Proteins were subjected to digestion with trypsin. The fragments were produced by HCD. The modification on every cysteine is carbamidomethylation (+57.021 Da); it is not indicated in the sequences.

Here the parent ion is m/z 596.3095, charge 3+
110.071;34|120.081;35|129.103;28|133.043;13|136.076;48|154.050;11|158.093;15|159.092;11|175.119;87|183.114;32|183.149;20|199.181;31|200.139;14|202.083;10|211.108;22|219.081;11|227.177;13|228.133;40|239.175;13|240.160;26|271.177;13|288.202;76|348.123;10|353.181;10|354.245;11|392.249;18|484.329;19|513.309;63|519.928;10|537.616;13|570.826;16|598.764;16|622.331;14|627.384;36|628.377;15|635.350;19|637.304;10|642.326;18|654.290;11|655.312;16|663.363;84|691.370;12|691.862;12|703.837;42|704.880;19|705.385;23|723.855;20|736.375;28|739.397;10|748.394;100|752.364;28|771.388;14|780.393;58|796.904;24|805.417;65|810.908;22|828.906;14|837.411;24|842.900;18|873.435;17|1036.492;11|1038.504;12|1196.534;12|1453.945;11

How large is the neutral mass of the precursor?
1785.907 Da, the result of (m/z minus 1.00728) times 3.

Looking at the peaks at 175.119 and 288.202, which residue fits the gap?
The separation is 113.083, consistent with leucine or isoleucine (L/I) at residue mass 113.084.

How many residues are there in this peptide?
It contains 15 residues.

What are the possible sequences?
LNSM(+15.99)GQDLERPLELR
How sure: 99%

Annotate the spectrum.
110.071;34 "?"|120.081;35 "?"|129.103;28 "?"|133.043;13 "?"|136.076;48 "?"|154.050;11 "?"|158.093;15 "y1-NH3"|159.092;11 "?"|175.119;87 "y1"|183.114;32 "?"|183.149;20 "?"|199.181;31 "?"|200.139;14 "a2"|202.083;10 "?"|211.108;22 "b2-NH3"|219.081;11 "?"|227.177;13 "?"|228.133;40 "b2"|239.175;13 "?"|240.160;26 "?"|271.177;13 "y2-NH3"|288.202;76 "y2"|348.123;10 "?"|353.181;10 "?"|354.245;11 "?"|392.249;18 "y6++"|484.329;19 "?"|513.309;63 "y8++"|519.928;10 "?"|537.616;13 "?"|570.826;16 "y9++"|598.764;16 "?"|622.331;14 "?"|627.384;36 "y5"|628.377;15 "?"|635.350;19 "?"|637.304;10 "?"|642.326;18 "?"|654.290;11 "?"|655.312;16 "?"|663.363;84 "y11++"|691.370;12 "?"|691.862;12 "?"|703.837;42 "?"|704.880;19 "?"|705.385;23 "?"|723.855;20 "?"|736.375;28 "?"|739.397;10 "?"|748.394;100 "y13-CH4SO++"|752.364;28 "?"|771.388;14 "y13-H2O++"|780.393;58 "y13++"|796.904;24 "?"|805.417;65 "y14-CH4SO++"|810.908;22 "?"|828.906;14 "y14-NH3++"|837.411;24 "y14++"|842.900;18 "?"|873.435;17 "?"|1036.492;11 "?"|1038.504;12 "?"|1196.534;12 "?"|1453.945;11 "?"

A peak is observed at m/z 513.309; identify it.
m/z 513.309 is identified as y8++, representing the last 8 residues (LERPLELR), charge 2+.

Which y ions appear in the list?
y1, y2, y5, y6, y8, y9, y11, y13 and y14.

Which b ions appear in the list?
b2.

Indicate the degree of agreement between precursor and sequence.
Referenced to the computed m/z of 596.3087, the error is +1.3 ppm.